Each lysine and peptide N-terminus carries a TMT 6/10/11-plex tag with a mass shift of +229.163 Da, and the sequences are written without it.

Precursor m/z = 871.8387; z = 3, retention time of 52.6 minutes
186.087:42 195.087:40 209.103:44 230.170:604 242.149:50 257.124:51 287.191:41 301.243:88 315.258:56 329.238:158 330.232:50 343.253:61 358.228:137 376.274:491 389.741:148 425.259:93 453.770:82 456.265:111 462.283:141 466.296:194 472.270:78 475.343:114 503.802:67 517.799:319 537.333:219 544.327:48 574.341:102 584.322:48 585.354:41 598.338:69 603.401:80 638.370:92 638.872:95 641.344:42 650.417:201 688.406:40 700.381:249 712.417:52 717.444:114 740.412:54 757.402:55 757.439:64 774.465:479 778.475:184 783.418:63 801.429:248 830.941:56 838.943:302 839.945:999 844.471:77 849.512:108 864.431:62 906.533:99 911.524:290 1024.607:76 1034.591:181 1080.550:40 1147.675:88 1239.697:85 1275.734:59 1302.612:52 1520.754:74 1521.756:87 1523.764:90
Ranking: {"VHALQAGQIQVSQLHGNQVK": 0.99}
PTMs: only the fixed ones
Elemental formula: C109[13C]8H195N33[15N]2O32
Backbone bonds with an ion: 18 of 19
Observed mass: 2612.494 Da
Stretches of unproven order: S12-Q13
Peak identities:
ion	m/z
internal GQ	186.087
internal HG	195.087
internal HA	209.103
whole tag	230.170
internal LQ	242.149
internal QAG	257.124
a1	301.243
b1	329.238
y1	376.274
b5(2+)	389.741
b6(2+)	425.259
b7(2+)	453.770
y6(2+)	456.265
b2	466.296
y2	475.343
b8(2+)	517.799
b3	537.333
b9(2+)	574.341
y3	603.401
b10(2+)	638.370
b10(2+) M+1	638.872
b4	650.417
y4	717.444
y5-NH3	757.439
y5	774.465
b5	778.475
b6	849.512
b7	906.533
y6	911.524
y7	1024.607
b8	1034.591
b9	1147.675
y9	1239.697
b10	1275.734

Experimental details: Sample from Drosophila melanogaster. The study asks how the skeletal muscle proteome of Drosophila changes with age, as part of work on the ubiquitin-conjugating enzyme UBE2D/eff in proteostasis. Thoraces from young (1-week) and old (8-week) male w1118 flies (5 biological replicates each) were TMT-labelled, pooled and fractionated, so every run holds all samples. Digestion: trypsin. Which instrument and fragmentation? Orbitrap Fusion and HCD.